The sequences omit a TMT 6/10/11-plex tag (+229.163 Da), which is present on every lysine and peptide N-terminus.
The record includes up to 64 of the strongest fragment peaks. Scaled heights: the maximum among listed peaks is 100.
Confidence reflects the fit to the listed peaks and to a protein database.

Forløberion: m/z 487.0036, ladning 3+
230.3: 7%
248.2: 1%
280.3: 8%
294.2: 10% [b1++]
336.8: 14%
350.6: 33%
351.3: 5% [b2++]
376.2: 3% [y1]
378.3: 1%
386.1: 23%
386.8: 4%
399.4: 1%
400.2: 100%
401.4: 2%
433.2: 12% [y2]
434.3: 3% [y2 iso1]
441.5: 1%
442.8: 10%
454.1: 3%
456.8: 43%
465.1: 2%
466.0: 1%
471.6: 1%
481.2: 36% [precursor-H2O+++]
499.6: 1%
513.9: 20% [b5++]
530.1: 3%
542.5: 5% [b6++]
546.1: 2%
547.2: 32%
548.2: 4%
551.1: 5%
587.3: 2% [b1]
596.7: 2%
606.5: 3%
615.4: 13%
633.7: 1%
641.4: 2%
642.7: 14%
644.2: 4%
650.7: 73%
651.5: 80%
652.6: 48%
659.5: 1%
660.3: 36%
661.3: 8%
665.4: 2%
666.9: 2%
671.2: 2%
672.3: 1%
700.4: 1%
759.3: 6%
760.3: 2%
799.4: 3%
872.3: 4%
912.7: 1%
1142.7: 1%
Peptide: KNLVLGK
Estimated confidence: highly likely
Modified residues: only the fixed ones | Formula: C59[13C]12H126N13[15N]3O15 | Calculated monoisotopic mass: 1457.9902 Da | Mass error: -0.9 ppm | Matched intensity: 13% | Bonds covered: 4 of 6 | Protein: Proto-oncogene tyrosine-protein kinase receptor Ret (RET, P07949)

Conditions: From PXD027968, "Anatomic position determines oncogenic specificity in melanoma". The specimen is from Homo sapiens. Conditions of this sample: strain: WM3918; material: melanoma cells; genotype: CRKL overexpression; extract: anti-V5 immunoprecipitation; multiplexed groups: V5-tagged CRKL bait (6 replicates) and untagged CRKL control (5 replicates). The protein sample was treated with trypsin for digestion. Tandem mass spectra were obtained on Orbitrap Fusion Lumos by means of CID fragmentation. Fragment m/z values are accurate only to about 0.5.